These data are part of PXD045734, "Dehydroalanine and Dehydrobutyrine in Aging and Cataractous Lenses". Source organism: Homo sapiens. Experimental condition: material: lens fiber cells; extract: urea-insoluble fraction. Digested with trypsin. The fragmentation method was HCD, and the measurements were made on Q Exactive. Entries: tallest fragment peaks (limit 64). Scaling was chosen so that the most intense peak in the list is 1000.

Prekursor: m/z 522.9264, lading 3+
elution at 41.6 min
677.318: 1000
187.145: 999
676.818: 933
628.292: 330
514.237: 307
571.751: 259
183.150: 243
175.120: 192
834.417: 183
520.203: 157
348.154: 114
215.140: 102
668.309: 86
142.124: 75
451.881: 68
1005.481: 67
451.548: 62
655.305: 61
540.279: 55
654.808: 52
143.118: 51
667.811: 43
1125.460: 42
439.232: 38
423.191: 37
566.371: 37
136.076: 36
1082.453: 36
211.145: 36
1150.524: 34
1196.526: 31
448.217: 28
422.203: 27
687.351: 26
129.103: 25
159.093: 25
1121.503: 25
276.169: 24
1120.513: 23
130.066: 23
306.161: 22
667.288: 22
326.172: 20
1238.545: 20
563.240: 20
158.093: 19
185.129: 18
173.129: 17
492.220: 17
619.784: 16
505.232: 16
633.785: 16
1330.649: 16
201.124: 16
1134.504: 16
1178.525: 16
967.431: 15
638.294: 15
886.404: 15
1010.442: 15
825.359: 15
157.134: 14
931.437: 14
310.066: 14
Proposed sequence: TIPIDGNFFTYTR with a sodium ion in place of a proton (+21.982 Da) (unlocalised) 0.90
Source protein: Aldehyde dehydrogenase 1A1 (ALDH1A1, P00352)
Ions assigned:
| m/z | ion |
|---|---|
| 175.12 | y1 |
| 276.17 | y2 |
| 439.23 | y3 |
| 540.28 | y4 |
| 687.35 | y5 |
| 834.42 | y6 |
| 1005.48 | y8 |
| 571.75 | y9++ |
| 628.29 | y10++ |
| 676.82 | y11++ |
| 451.55 | y11+++ |
| 215.14 | b2 |
| 158.09 | y1-NH3 |
| 422.20 | y3-NH3 |
| 931.44 | y7-NH3 |
| 1125.46 | y9-NH3 |
| 563.24 | y9-NH3++ |
| 1238.55 | y10-NH3 |
| 619.78 | y10-NH3++ |
| 667.81 | y11-H2O++ |
| 668.31 | y11-NH3++ |
| 187.15 | a2 |
| 183.15 | int IP-CO |
| 211.15 | int IP |
| 348.15 | int PID[Cation:Na] |
| 136.08 | Imm-Y |
| 451.88 | y11+++ M+1 |
| 677.32 | y11++ M+1 |